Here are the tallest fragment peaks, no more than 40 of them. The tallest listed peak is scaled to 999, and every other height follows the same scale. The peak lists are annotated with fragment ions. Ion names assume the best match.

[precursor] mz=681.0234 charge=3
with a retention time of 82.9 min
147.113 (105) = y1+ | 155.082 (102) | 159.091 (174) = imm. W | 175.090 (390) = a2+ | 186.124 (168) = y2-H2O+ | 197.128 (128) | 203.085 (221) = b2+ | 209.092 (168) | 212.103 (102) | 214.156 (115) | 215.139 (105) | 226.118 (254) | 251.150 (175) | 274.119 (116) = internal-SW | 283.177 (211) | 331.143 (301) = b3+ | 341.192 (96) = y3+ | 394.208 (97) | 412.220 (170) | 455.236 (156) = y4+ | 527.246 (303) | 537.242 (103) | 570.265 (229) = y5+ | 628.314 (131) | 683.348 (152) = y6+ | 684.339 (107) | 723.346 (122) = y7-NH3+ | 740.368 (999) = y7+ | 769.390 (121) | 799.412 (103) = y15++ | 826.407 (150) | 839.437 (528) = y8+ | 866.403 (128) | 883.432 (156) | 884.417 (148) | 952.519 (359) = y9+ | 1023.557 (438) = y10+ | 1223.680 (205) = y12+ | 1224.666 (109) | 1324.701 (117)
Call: AMQLSWTSLALVGIDNHGK (firm)
Mods: none; Error: +1.0 ppm; Explained intensity: 60%; Backbone bonds with an ion: 13 of 18; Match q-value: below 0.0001; From protein: Mediator of RNA polymerase II transcription subunit 16 (Med16, Q6PGF3); Location: 420-438; Organism: Mus musculus; Measured neutral mass: 2040.048 Da

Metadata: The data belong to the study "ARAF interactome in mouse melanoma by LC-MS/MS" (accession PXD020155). The sample was prepared from Mus musculus. Conditions of this sample: strain: NRAS-mutated mouse melanoma cells; material: cultured melanoma cells; medium: HAM F-12 with 10% fetal bovine serum; extract: anti-ARAF immunoprecipitation, on-bead tryptic digest. Enzyme used for proteolysis: trypsin. These are HCD spectra acquired on Q Exactive HF-X.